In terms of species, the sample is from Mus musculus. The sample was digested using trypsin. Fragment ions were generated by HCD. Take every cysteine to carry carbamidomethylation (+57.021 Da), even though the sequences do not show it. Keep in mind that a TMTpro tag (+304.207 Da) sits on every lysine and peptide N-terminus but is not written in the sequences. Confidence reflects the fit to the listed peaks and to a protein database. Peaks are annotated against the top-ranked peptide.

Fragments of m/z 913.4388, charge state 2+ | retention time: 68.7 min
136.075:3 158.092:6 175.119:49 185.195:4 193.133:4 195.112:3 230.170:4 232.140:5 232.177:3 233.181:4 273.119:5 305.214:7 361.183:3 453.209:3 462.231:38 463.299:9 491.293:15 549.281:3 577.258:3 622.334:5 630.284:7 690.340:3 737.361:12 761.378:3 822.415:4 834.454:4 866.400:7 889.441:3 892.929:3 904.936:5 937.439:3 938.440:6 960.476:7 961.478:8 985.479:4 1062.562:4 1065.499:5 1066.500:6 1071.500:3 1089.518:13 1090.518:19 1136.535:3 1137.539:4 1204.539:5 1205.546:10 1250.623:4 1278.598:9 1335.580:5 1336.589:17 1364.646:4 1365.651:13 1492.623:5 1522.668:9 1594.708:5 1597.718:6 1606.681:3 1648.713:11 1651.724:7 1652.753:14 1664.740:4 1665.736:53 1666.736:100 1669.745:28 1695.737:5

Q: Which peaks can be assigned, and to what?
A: 175.119 is y1 +R; 361.183 is y3 +AD; 462.231 is y4 +T; 577.258 is y5 +D; 690.340 is y6 +L; 761.378 is y7 +A; 889.441 is y8 +Q; 960.476 is y9 +A; 1089.518 is y10 +E; 1204.539 is y11 +D; 1335.580 is y12 +M; 491.293 is b1 +W; 622.334 is b2 +M; 737.361 is b3 +D; 866.400 is b4 +E; 937.439 is b5 +A; 1065.499 is b6 +Q; 1136.535 is b7 +A; 1364.646 is b9 +LD; 158.092 is y1-NH3; 273.119 is y2-NH3; 1071.500 is y10-H2O; 463.299 is a1; 305.214 is intact tag; 961.478 is y9 13C; 1066.500 is b6 13C; 1137.539 is b7 13C

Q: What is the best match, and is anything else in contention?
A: WMDEAQALDTADR 0.99

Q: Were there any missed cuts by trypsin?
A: It has none.